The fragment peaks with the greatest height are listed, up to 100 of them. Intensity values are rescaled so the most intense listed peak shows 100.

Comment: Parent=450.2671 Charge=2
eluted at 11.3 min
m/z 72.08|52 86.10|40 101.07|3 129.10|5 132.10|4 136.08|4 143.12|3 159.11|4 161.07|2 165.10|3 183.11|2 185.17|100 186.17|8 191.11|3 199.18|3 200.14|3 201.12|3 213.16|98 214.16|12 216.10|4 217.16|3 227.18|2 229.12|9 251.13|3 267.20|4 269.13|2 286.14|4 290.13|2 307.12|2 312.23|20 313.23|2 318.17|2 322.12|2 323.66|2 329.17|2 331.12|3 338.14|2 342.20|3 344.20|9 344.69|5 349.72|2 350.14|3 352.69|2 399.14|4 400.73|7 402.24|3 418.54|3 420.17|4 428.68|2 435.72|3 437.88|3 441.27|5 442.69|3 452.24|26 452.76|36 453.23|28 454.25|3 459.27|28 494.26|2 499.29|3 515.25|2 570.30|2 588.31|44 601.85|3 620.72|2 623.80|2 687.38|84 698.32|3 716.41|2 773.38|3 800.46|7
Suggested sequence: VLVEGINR
P(correct): 0.99
Also possible: none
Mods: none; Calculated mass: 898.5236 Da; Precursor mass error: -4.4 ppm; Explained intensity: 67%; Cleavages seen: 5 of 7; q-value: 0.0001; Species: Methylotuvimicrobium alcaliphilum; Measured neutral mass: 898.520 Da
Identified fragments: a2+ 185.17, b2+ 213.16, y6+ 687.38, imm V 72.08, y5+ 588.31, imm L/I 86.10, y4+ 459.27, b3+ 312.23, y6++ 344.20, int(VE) 229.12, y7++ 400.73, y7+ 800.46, b4+ 441.27, int(VEG) 286.14, int(VE-CO) 201.12, y3+ 402.24, y5-H2O+ 570.30

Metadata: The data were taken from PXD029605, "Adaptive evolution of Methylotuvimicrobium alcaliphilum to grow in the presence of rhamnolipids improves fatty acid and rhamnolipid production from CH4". Species sampled: Methylotuvimicrobium alcaliphilum 20Z. The study asks how a Methylotuvimicrobium alcaliphilum strain adapted by laboratory evolution to tolerate rhamnolipids differs from its parent when grown on methane without rhamnolipids. The wild-type and adapted (DASS) strains were grown in triplicate in Pi medium under methane–air, and cells were harvested at 24 and 48 h for whole-proteome analysis. Proteomic results were combined with metabolite and fatty acid measurements. Batch cultures in 10 ml Pi medium (3% NaCl) under methane:air at 30°C; cells harvested at 24 and 48 h, stored at −80°C; whole-proteome digestion and LC-MS/MS per published protocol; label-free NSAF quantification. Digestion of the proteins employed trypsin. MS instrument: 6550 iFunnel Q-TOF LC/MS.